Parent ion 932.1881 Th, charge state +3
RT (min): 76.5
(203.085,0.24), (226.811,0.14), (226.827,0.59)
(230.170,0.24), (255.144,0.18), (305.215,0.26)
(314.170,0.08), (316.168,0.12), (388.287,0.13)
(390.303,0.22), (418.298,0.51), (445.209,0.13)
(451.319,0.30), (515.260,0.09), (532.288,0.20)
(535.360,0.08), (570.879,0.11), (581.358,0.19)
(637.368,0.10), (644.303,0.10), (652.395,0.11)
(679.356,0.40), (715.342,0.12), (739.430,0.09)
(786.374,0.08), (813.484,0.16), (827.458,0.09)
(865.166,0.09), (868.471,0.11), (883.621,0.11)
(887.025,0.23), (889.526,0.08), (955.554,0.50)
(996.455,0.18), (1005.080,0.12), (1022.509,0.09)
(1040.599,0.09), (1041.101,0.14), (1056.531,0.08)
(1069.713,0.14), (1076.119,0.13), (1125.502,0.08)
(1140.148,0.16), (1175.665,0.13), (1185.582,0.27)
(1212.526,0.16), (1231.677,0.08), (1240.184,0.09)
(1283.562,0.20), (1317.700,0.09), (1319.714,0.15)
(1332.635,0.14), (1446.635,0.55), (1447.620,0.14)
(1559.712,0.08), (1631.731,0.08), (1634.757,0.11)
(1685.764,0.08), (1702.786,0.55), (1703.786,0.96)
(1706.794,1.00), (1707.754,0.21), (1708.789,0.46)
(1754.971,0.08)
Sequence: AMIEAGAAAVHFEDQLASVK(tmtpro)K(tmtpro)
P(correct): 99%
Close rivals: none in contention
Modifications: a TMTpro tag on K20 and a TMTpro tag on K21; Theoretical neutral mass: 2793.5344 Da; Mass error: +2.9 ppm; Intensity explained: 33%; Cleavages seen: 14 of 20; Stretches of unproven order: A1-M2, G6-A7, E13-L16, S18-V19
Fragment matches:
b2: 203.085
tag ion: 305.215
int IEA: 314.170
b3: 316.168
b4: 445.209
y1: 451.319
y4^2+: 535.360
y5^2+: 570.879
b7: 644.303
b8: 715.342
b9: 786.374
y9^2+: 813.484
y2: 883.621
y10^2+: 887.025
y11^2+: 955.554
y12^2+: 1005.080
b11: 1022.509
y13^2+: 1040.599
y13^2+ 13C: 1041.101
y4: 1069.713
y14^2+: 1076.119
y16^2+: 1140.148
y17^2+: 1175.665
y18-NH3^2+: 1231.677
y18^2+: 1240.184
b17-NH3: 1708.789

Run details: The proteins underwent trypsin digestion. Analysis was carried out on Orbitrap Fusion Lumos.